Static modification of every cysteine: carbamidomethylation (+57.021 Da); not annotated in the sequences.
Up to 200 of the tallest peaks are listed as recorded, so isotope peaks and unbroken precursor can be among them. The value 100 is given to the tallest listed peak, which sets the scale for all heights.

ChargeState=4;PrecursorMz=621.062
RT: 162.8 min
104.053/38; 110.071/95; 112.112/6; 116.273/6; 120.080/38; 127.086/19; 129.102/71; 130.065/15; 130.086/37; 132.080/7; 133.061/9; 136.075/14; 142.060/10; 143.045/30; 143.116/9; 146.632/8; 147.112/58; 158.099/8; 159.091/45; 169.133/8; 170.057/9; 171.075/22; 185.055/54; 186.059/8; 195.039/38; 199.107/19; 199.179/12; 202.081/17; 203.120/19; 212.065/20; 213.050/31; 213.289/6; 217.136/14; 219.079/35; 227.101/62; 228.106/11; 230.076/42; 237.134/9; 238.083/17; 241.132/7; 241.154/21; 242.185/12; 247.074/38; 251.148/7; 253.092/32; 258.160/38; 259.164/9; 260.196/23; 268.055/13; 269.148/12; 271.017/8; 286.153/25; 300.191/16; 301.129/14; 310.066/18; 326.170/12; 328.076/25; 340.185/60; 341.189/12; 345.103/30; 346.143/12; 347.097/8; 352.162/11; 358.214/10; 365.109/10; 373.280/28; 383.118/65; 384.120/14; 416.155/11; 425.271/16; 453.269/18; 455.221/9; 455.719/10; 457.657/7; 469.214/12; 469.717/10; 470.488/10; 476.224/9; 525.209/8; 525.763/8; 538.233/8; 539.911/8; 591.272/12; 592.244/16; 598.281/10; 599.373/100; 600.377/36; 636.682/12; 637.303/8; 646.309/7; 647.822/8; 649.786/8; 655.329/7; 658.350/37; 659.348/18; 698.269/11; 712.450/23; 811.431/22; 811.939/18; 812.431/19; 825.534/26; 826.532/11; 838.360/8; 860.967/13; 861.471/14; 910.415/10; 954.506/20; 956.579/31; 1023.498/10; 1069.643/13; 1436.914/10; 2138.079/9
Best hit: NDDMVWVHDYHLMLLPELLK [99%]
Mods: none | Theoretical neutral mass: 2480.2232 Da | Share of listed intensity explained: 46% | Backbone bonds with an ion: 11 of 19 | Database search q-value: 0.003 | Residues the ladder does not order: N1-D2, M4-W6, H8-L12, P16-E17
Ion assignments: 104.05 is imm M, 110.07 is imm H, 129.10 is y1-H2O, 130.09 is y1-NH3, 136.08 is imm Y, 147.11 is y1, 159.09 is imm W, 202.08 is a2, 212.07 is b2-H2O, 213.05 is b2-NH3, 230.08 is b2, 242.19 is y2-H2O, 260.20 is y2, 300.19 is y5 2+, 328.08 is b3-NH3, 340.19 is LPE internal, 341.19 is LPE internal isotope, 345.10 is b3, 346.14 is DMV internal, 352.16 is VHD internal, 358.21 is LML internal, 373.28 is y3, 416.16 is HDY internal, 453.27 is LLPE internal, 599.37 is y5, 600.38 is y5 isotope, 698.27 is b11-NH3 2+, 712.45 is y6, 811.43 is y13 2+, 811.94 is y13 2+ isotope, 825.53 is y7, 826.53 is y7 isotope, 860.97 is y14 2+, 861.47 is y14 2+ isotope, 956.58 is y8

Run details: Sampled organism(s): Saccharomycopsis capsularis. Experimental condition: strain: CBS7262; material: cells; time: vegetative growth, 3 days; medium: YPD agar. The protease here was trypsin. MS instrument: Q Exactive | fragmentation: HCD.